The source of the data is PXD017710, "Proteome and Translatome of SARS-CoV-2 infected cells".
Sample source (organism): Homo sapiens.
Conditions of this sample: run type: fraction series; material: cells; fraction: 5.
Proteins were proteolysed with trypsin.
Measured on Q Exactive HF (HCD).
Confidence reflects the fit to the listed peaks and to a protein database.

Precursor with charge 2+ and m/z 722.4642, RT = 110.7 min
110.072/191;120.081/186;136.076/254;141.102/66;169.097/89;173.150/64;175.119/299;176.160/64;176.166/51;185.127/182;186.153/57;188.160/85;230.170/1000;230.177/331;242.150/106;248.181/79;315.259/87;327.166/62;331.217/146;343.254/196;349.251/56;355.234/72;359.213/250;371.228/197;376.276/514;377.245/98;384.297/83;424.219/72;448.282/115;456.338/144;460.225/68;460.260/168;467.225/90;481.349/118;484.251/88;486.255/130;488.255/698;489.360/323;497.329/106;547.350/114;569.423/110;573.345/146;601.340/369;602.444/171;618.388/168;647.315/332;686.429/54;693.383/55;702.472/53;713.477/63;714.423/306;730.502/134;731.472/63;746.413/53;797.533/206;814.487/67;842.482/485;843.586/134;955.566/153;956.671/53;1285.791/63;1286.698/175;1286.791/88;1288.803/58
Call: [TMT6plex]-EEILQILK[TMT6plex] (prob. 0.75) / [TMT6plex]-EELLQLIK[TMT6plex] (prob. 0.25)
Leucine and isoleucine cannot be told apart here.
Precursor neutral mass: 1442.914 Da
Peak assignments, taking the likeliest candidate:
| m/z | ion |
|---|---|
| 376.28 | y1 +K[TMT6plex] |
| 489.36 | y2 +L |
| 602.44 | y3 +I |
| 730.50 | y4 +Q |
| 843.59 | y5 +L |
| 956.67 | y6 +I |
| 359.21 | b1 +[TMT6plex]-E |
| 488.26 | b2 +E |
| 601.34 | b3 +I |
| 714.42 | b4 +L |
| 842.48 | b5 +Q |
| 955.57 | b6 +I |
| 713.48 | y4-NH3 |
| 331.22 | a1 |
| 460.26 | a2 |
| 573.35 | a3 |
| 686.43 | a4 |
| 814.49 | a5 |
| 355.23 | int(ILQ) |
| 230.17 | cleaved tag |